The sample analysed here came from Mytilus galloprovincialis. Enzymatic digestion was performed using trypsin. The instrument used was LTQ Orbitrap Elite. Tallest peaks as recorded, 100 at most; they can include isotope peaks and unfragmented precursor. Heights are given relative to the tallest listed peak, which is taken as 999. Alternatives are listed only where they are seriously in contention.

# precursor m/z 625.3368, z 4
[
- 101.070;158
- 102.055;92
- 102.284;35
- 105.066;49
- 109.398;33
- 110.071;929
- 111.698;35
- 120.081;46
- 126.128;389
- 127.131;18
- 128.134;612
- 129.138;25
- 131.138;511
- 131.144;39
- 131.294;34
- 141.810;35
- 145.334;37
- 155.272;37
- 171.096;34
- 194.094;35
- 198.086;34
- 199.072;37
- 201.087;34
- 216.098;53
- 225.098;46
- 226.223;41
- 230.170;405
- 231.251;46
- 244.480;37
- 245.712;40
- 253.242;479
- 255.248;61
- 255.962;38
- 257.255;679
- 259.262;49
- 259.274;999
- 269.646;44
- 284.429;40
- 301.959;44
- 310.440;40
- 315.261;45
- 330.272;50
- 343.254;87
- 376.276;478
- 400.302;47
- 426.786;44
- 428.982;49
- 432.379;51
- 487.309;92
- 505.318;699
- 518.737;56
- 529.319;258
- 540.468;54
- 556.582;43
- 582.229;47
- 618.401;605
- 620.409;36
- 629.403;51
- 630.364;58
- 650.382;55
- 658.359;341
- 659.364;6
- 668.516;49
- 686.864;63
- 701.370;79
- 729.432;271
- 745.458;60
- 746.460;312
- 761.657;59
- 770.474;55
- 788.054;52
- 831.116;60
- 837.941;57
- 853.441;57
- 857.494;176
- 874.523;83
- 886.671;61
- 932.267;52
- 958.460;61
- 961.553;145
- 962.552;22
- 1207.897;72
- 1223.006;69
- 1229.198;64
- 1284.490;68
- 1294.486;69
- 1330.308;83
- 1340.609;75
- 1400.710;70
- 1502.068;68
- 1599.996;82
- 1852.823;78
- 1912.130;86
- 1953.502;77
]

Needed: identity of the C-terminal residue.
K (lysine).

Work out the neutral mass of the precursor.
2497.318 Da, i.e. (m/z − 1.00728) × 4.

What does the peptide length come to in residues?
17 residues in total.

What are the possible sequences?
1. [TMT6plex]-LADELRSEQEHSQQIEK[TMT6plex] - high, 99%

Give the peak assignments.
376.276 y1
505.318 y2
618.401 y3
746.460 y4
874.523 y5
961.553 y6
343.254 b1
529.319 b3
658.359 b4
1400.710 b10
487.309 y2-H2O
729.432 y4-NH3
857.494 y5-NH3
315.261 a1
630.364 a4
198.086 internal SQ-H2O
216.098 internal SQ
225.098 internal HS
101.070 immonium Q
102.055 immonium E
110.071 immonium H
230.170 tag ion
126.128 reporter ion
127.131 reporter ion
128.134 reporter ion
129.138 reporter ion
131.138 reporter ion
131.144 reporter ion
659.364 b4 iso1
962.552 y6 iso1

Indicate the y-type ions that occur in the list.
y1, y2, y3, y4, y5 and y6.